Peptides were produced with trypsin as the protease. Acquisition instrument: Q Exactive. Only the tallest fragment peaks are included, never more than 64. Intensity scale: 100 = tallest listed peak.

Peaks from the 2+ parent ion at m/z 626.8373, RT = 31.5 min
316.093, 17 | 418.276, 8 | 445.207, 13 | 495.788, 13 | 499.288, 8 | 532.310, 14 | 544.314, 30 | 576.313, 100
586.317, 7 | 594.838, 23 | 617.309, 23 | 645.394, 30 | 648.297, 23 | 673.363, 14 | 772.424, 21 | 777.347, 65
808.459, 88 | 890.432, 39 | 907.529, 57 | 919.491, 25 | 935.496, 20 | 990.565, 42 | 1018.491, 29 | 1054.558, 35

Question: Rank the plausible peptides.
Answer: TPM[Oxidation]VYLNSIAK
Confidence: near certain, 99%

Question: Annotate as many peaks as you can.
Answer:
- b(4), 445.207
- y(5), 532.310
- y(10)-CH4SO^2, 544.314
- y(10)^2, 576.313
- precursor-CH4SO^2, 594.838
- y(6), 645.394
- y(7), 808.459
- y(8), 907.529
- y(9)-CH4SO, 990.565
- b(9)-NH3, 1018.491
- y(9), 1054.558